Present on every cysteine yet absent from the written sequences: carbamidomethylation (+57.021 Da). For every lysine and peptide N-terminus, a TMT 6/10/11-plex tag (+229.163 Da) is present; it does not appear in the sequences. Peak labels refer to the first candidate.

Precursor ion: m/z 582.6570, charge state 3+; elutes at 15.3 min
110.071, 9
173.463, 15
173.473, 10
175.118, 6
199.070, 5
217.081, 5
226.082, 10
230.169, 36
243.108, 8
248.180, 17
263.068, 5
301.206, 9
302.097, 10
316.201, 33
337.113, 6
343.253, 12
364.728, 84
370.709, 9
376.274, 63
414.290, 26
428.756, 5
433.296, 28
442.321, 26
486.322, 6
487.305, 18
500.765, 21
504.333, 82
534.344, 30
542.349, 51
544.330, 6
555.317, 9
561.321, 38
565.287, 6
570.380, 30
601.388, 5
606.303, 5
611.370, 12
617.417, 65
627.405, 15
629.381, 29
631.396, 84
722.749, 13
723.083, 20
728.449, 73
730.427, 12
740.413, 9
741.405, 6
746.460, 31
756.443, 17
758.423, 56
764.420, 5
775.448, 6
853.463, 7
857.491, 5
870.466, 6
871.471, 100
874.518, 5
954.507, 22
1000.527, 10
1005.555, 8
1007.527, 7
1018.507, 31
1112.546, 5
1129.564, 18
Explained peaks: cleaved tag at 230.169 | int(DM(ox)) at 263.068 | int(GED) at 302.097 | y4++ at 316.201 | b1+ at 343.253 | y5++ at 364.728 | y1+ at 376.274 | y2+ at 433.296 | b2+ at 442.321 | y3+ at 534.344 | precursor-CH4SO+++ at 561.321 | b3+ at 570.380 | b4+ at 627.405 | y4+ at 631.396 | y5+ at 728.449 | b5+ at 756.443 | b6-H2O+ at 853.463 | b6+ at 871.471 | b7-CH4SO+ at 954.507 | b7+ at 1018.507
Likeliest peptide: IVQGEDM(ox)PPTGK (strong, 90%)
Modifications: oxidation on M7; Formula: C70[13C]8H130N16[15N]2O24S; Monoisotopic mass: 1744.9435 Da; Error: +3.2 ppm; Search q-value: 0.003; Source protein: ATP-dependent RNA helicase DED1 (CTHT_0065070, G0SG53); Location: 361-372; Species: Chaetomium thermophilum; Measured neutral mass: 1744.949 Da
Probable co-eluting peptide: ALQSENQELQK/3 at m/z 582.66, with b2+ at 414.290 | y2+ at 504.333 | b3+ at 542.349 | y3+ at 617.417 | b4+ at 629.381 | y4+ at 746.460 | b5+ at 758.423 | y5+ at 874.518 | b7+ at 1000.527 | b8+ at 1129.564

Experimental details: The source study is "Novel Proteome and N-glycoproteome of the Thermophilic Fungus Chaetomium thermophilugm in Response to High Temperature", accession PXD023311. The sample is from Thermochaetoides thermophila. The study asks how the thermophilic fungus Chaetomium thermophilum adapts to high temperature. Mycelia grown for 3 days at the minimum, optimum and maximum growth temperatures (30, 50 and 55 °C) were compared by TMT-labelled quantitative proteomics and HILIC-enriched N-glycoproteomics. Recorded for this sample: strain: CGMCC 3.17990; material: mycelium; medium: CCM medium; time: 3 days growth; temperature: 30, 50 and 55 °C mixed in one TMT set; fraction: 11. The digesting enzyme was trypsin. Instrument and fragmentation method: Q Exactive Plus, HCD.